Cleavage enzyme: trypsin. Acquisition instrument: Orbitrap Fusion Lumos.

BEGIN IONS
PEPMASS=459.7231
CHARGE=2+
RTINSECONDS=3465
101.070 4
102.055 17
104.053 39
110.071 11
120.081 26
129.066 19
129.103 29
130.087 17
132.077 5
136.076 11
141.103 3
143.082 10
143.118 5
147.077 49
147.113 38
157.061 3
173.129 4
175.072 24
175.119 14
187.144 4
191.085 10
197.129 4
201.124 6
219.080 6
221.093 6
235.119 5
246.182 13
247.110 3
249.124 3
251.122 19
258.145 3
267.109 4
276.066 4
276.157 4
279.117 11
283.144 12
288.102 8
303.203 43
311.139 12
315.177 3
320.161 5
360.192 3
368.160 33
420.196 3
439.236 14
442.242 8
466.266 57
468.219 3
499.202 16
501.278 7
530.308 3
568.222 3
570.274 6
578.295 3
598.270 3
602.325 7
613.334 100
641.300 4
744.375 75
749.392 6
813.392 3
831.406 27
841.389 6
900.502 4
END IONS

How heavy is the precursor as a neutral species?
917.432 Da, calculated as (m/z − 1.00728) × 2.

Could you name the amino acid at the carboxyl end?
That is lysine (K).

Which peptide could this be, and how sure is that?
1) SSMFYGVK | 99%

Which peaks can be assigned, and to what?
immonium M (104.053), immonium F (120.081), y1-H2O (129.103), y1-NH3 (130.087), immonium Y (136.076), a2 (147.077), y1 (147.113), b2-H2O (157.061), b2 (175.072), SM-CO internal (191.085), SM internal (219.080), YG internal (221.093), y2 (246.182), MF-CO internal (251.122), MF internal (279.117), FY-CO internal (283.144), b3-H2O (288.102), y3 (303.203), FY internal (311.139), YGV internal (320.161), FYG internal (368.160), y4 (466.266), MFYG internal (499.202), y5 (613.334), y6 (744.375), y7-H2O (813.392), y7 (831.406)